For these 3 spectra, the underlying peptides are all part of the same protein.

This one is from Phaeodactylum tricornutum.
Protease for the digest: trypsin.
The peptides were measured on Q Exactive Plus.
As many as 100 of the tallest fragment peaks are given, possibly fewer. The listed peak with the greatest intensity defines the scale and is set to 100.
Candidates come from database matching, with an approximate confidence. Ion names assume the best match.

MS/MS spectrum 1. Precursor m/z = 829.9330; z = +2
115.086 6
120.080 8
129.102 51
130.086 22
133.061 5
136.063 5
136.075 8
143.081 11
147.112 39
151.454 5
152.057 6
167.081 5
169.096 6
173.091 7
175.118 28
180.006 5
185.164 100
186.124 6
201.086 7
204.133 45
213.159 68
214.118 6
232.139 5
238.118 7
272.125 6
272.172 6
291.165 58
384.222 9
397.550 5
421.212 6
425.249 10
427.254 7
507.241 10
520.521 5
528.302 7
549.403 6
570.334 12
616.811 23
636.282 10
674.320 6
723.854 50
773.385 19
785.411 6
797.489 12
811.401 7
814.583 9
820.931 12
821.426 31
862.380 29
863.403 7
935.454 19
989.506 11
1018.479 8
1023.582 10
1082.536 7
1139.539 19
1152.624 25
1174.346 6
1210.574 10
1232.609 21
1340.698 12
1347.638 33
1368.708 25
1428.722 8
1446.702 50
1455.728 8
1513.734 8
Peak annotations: y(1)-H2O at 129.102, y(1)-NH3 at 130.086, y(1) at 147.112, a(2) at 185.164, y(2)-H2O at 186.124, y(2) at 204.133, b(2) at 213.159, y(3) at 291.165, b(4) at 427.254, y(5) at 507.241, b(5) at 528.302, y(11)++ at 616.811, y(6) at 636.282, y(12)++ at 674.320, y(13)++ at 723.854, y(14)++ at 773.385, b(7) at 797.489, parent-H2O++ at 820.931, parent-NH3++ at 821.426, y(8) at 862.380, y(9) at 1018.479, b(9) at 1023.582, b(10) at 1152.624, y(11) at 1232.609, a(12) at 1340.698, y(12) at 1347.638, b(12) at 1368.708, y(13) at 1446.702, b(13) at 1455.728
Peptide candidates:
#1 IVVDTLRPEESESGK - very high

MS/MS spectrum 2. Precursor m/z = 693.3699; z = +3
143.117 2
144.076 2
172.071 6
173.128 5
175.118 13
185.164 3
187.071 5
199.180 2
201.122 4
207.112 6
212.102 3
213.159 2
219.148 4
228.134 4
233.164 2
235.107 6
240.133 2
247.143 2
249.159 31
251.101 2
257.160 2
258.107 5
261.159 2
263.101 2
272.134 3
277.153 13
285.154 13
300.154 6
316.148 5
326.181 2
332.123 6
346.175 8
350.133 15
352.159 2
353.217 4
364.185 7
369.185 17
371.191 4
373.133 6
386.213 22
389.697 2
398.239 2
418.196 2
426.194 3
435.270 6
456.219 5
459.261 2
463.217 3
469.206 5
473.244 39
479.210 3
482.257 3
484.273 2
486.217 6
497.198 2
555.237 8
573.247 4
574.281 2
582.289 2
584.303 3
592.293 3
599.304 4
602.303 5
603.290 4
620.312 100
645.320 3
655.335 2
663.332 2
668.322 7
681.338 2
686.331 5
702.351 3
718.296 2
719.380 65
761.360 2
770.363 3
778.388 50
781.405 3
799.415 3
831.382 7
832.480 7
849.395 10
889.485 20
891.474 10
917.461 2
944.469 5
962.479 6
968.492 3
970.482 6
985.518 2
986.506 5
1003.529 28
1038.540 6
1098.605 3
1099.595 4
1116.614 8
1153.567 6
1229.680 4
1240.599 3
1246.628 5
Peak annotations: int. NG-CO at 144.076, int. NG at 172.071, int. SL-CO at 173.128, y(1) at 175.118, int. LV-CO at 185.164, int. DA at 187.071, int. SL at 201.122, int. PN at 212.102, int. LV at 213.159, int. VF-CO at 219.148, int. IN at 228.134, int. VF at 247.143, a(2) at 249.159, int. YS at 251.101, int. AGE at 258.107, y(2)-NH3 at 272.134, b(2) at 277.153, int. ING at 285.154, int. LDA at 300.154, int. SLD at 316.148, b(3)-H2O at 346.175, b(3) at 364.185, y(3)-NH3 at 369.185, int. AGEI at 371.191, int. DAGE at 373.133, y(3) at 386.213, int. IING at 398.239, y(4)-NH3 at 456.219, b(4)-H2O at 459.261, y(4) at 473.244, int. YSLD at 479.210, b(5)-H2O at 574.281, b(5) at 592.293, y(5)-H2O at 602.303, y(5)-NH3 at 603.290, y(5) at 620.312, b(6)-H2O at 645.320, b(6) at 663.332, y(6) at 719.380, b(8)-H2O at 831.382, b(8) at 849.395, y(8) at 889.485, b(9)-H2O at 944.469, b(9) at 962.479, y(9)-H2O at 985.518, y(9)-NH3 at 986.506, y(9) at 1003.529, y(10)-H2O at 1098.605, y(10) at 1116.614, b(12) at 1246.628
Peptide candidates:
#1 LYSLDAGEIINGLVFSPNR - very high
Probable second peptide in the scan: FSDFLPMDFLR, 2+, precursor 694.34. Ions: b(2) at 235.107, b(3) at 350.133, y(3) at 435.270, b(4) at 497.198, y(5) at 681.338, y(6) at 778.388, y(7) at 891.474, y(8) at 1038.540, y(9) at 1153.567, y(10) at 1240.599

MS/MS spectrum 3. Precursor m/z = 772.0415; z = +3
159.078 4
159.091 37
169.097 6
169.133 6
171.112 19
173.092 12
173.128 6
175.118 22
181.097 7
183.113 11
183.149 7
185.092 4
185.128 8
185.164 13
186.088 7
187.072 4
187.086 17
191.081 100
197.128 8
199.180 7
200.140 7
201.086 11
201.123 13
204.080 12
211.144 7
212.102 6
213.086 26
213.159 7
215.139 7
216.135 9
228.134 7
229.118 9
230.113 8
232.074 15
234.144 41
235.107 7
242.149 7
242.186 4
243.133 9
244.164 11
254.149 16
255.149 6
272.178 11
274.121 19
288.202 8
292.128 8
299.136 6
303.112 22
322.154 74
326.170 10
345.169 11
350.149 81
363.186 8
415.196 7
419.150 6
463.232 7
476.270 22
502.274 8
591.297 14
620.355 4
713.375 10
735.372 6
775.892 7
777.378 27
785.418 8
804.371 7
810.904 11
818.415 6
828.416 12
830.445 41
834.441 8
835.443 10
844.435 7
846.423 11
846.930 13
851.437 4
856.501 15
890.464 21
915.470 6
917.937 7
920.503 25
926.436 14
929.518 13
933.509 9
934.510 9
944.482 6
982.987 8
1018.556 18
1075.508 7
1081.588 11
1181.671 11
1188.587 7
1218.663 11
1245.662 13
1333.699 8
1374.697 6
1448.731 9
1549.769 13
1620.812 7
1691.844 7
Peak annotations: Imm-W at 159.091, y(3)-H2O++ at 173.092, y(2)-H2O at 216.135, y(2) at 234.144, int. C(+57.02)AA at 303.112, a(2) at 322.154, b(2) at 350.149, y(3) at 363.186, int. IWD at 415.196, b(3) at 463.232, y(4) at 476.270, y(5) at 591.297, y(6) at 777.378, y(14)++ at 810.904, y(15)++ at 846.423, y(15)++ isotope at 846.930, y(7) at 890.464, y(16)-NH3++ at 917.937, y(16)++ at 926.436, y(17)++ at 982.987, y(8) at 1018.556, b(18)-H2O++ at 1075.508, y(10) at 1218.663, y(11) at 1333.699, y(12) at 1448.731, y(13) at 1549.769, y(14) at 1620.812, y(15) at 1691.844
Peptide candidates:
#1 YWLC(+57.02)AATDDSIKIWDLESK - very high

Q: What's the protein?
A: Uncharacterized protein (PHATRDRAFT_28694, B7G365).

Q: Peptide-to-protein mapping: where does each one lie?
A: LYSLDAGEIINGLVFSPNR (234-252), YWLCAATDDSIKIWDLESK (253-271), IVVDTLRPEESESGK (272-286).

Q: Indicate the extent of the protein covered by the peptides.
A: A total of 53 of 316 residues (17%).